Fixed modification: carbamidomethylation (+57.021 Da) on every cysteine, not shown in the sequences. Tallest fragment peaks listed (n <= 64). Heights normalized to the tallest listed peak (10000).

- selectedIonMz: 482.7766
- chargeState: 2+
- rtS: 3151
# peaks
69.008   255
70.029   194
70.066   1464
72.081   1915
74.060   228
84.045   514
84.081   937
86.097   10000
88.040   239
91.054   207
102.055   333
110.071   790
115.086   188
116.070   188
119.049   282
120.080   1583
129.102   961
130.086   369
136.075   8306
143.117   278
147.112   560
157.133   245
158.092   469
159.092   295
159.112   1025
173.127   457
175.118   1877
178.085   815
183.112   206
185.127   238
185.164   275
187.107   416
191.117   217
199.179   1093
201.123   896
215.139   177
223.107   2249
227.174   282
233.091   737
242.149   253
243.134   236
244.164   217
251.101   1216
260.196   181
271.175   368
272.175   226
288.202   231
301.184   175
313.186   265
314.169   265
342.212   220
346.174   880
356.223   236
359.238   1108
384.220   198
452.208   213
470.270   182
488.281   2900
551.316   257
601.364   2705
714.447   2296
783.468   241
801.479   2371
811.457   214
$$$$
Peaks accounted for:
175.118 → y1
288.202 → y2
359.238 → y3
488.281 → y4
601.364 → y5
301.184 → y5(2+)
714.447 → y6
801.479 → y7
251.101 → b2
158.092 → y1-NH3
271.175 → y2-NH3
342.212 → y3-NH3
470.270 → y4-H2O
783.468 → y7-H2O
233.091 → b2-H2O
346.174 → b3-H2O
223.107 → a2
157.133 → internal AL-CO
173.127 → internal SL-CO
183.112 → internal SL-H2O
185.127 → internal AL
199.179 → internal LI-CO
201.123 → internal SL
215.139 → internal IE-CO
227.174 → internal LI
243.134 → internal IE
314.169 → internal IEA
84.045 → imm(E-H2O)
86.097 → imm(L/I)
102.055 → imm(E)
136.075 → imm(Y)
Possible identities:
1. YSLIEALR (99%)
PTMs: none | Chemical formula: C44H73N11O13 | Theoretical neutral mass: 963.5389 Da | Mass error: -0.3 ppm | Explained intensity: 73% | Bond coverage: 7 of 7 | Organism: Phaeodactylum tricornutum | Precursor neutral mass: 963.539 Da

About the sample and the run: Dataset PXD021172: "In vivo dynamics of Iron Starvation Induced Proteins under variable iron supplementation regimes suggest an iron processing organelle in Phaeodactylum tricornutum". Taxon: Phaeodactylum tricornutum. Recorded for this sample: material: cells. The digest was prepared with trypsin. Acquired on Q Exactive Plus.